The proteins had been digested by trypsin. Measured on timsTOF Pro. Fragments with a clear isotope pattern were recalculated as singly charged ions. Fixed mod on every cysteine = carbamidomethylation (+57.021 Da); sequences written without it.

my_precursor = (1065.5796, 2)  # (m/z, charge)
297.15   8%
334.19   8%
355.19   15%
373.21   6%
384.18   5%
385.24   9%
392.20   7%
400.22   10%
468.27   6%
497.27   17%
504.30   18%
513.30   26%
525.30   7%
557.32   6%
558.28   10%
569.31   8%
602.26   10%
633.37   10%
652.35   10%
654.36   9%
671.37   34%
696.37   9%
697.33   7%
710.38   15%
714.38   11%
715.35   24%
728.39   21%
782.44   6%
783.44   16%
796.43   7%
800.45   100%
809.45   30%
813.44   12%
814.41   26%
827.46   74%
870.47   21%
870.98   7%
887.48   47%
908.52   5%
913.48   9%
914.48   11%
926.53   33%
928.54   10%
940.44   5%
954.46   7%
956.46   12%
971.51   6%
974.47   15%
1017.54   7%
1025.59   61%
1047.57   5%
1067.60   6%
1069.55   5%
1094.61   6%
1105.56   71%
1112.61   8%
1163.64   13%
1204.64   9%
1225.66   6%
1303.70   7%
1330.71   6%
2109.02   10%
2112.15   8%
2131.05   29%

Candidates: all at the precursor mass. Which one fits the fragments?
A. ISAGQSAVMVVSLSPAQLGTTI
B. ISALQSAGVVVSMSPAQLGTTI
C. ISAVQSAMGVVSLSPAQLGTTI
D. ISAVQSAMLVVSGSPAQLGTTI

ISALQSAGVVVSMSPAQLGTTI (B). b and y ions that find a matching peak: 6 for A, 16 for B, 5 for C and 5 for D.

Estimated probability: 0.99
Fragment matches: y(8) = 800.45; b(9) = 827.46; y(11) = 1105.56; b(11) = 1025.59; y(9) = 887.48; b(7) = 671.37; b(10) = 926.53; b(9)-H2O = 809.45; b(5) = 513.30; y(9)-NH3 = 870.47; b(8) = 728.39; y(5) = 504.30; y(8)-NH3 = 783.44; b(8)-H2O = 710.38; int SALQ = 400.22; b(7)-NH3 = 654.36; y(12) = 1204.64; b(4) = 385.24; y(3) = 334.19; int PAQ = 297.15; b(12) = 1112.61; y(13) = 1303.70; b(13)-H2O = 1225.66; b(12)-H2O = 1094.61; y(4)-H2O = 373.21; y(8)-H2O = 782.44; b(14) = 1330.71; b(10)-H2O = 908.52; int SPAQ = 384.18